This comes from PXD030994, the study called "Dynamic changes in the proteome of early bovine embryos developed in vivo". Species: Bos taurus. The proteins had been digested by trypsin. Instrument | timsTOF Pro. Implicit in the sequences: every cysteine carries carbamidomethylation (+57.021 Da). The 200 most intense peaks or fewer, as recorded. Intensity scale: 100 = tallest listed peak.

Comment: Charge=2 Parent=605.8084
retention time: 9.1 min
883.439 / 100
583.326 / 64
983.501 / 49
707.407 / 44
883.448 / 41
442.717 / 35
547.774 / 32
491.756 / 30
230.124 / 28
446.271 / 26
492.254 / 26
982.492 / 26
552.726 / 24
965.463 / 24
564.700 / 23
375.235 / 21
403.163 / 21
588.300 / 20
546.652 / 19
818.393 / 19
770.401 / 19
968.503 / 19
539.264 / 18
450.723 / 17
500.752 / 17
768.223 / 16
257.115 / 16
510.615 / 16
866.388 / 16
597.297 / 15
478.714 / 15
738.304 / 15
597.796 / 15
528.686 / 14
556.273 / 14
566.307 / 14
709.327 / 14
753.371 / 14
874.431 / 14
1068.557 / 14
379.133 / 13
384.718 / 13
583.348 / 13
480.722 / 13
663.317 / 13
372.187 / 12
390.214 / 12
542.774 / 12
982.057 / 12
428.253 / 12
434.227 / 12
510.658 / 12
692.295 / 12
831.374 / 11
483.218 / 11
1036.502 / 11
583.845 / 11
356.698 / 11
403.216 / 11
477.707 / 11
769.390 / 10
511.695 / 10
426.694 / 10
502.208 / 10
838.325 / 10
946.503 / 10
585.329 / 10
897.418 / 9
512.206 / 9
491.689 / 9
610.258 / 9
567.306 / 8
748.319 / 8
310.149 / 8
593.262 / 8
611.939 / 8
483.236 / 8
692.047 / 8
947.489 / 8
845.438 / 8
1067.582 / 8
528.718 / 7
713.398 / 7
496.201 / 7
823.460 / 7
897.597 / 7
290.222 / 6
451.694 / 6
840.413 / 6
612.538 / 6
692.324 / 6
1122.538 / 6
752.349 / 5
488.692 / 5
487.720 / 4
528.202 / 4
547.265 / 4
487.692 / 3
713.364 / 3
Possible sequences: {"VEVNGEHATVR": "confident, 99%"}
Mods: none
Elemental formula: C50H83N17O18
Mass error: -6.6 ppm
Share of listed intensity explained: 33%
Backbone bonds with an ion: 8 of 10
From protein: Tubulin-specific chaperone E (TBCE, Q32KS0)
Organism: Bos taurus
Fragment ions:
* 883.439 = y8+
* 583.326 = y5+
* 547.774 = y10-NH3++
* 491.756 = y9++
* 446.271 = y4+
* 492.254 = y9++ M+1
* 982.492 = y9+
* 965.463 = y9-NH3+
* 375.235 = y3+
* 818.393 = b8-H2O+
* 597.297 = precursor-NH3++
* 597.796 = precursor-NH3++ M+1
* 556.273 = y10++
* 566.307 = y5-NH3+
* 428.253 = y4-H2O+
* 1036.502 = b10+
* 769.390 = y7+
* 567.306 = y5-NH3+ M+1
* 748.319 = b7-NH3+
* 310.149 = internal-HAT
* 483.236 = y9-NH3++
* 547.265 = y10-H2O++